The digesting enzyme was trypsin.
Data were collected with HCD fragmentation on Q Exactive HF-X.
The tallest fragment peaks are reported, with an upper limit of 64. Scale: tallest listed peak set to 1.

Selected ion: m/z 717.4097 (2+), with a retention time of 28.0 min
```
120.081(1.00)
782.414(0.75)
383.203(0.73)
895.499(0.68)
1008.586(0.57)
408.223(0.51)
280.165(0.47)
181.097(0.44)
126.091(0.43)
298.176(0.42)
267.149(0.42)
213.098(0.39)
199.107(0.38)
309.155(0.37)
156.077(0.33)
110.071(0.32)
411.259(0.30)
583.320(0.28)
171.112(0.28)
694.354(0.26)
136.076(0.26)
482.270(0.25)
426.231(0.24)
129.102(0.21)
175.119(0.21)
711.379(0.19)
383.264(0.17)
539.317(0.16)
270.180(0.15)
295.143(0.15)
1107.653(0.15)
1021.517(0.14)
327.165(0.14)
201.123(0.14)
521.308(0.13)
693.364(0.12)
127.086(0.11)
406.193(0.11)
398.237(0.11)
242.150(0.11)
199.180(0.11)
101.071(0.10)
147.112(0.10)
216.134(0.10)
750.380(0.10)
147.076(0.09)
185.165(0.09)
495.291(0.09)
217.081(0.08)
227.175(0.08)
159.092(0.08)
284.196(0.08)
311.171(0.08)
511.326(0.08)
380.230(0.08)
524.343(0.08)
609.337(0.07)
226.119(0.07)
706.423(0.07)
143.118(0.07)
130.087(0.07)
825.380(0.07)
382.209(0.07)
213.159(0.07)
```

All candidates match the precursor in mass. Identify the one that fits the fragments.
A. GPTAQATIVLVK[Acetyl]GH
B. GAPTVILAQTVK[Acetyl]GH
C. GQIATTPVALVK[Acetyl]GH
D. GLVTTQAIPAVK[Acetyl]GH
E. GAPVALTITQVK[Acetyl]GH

Answer: B
Matching the b and y ions to the spectrum gives 6 for A, 14 for B, 4 for C, 6 for D and 6 for E.

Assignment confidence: 0.99
Peak annotations:
* 101.071 = a2
* 110.071 = imm(H)
* 126.091 = imm(K(ac)-NH3)
* 143.118 = imm(K(ac))
* 156.077 = y1
* 171.112 = int. PT-CO
* 181.097 = int. PT-H2O
* 185.165 = int. VI-CO
* 199.107 = int. PT
* 199.180 = int. IL-CO
* 201.123 = int. TV
* 213.098 = y2
* 213.159 = int. VI
* 226.119 = b3
* 227.175 = int. IL
* 270.180 = int. VK[Acetyl]
* 280.165 = int. PTV-H2O
* 298.176 = int. PTV
* 309.155 = b4-H2O
* 327.165 = b4
* 383.203 = y3
* 398.237 = a5
* 408.223 = b5-H2O
* 411.259 = int. PTVI
* 426.231 = b5
* 482.270 = y4
* 511.326 = a6
* 521.308 = b6-H2O
* 524.343 = int. PTVIL
* 539.317 = b6
* 583.320 = y5
* 693.364 = y6-H2O
* 694.354 = y6-NH3
* 711.379 = y6
* 782.414 = y7
* 895.499 = y8
* 1008.586 = y9
* 1107.653 = y10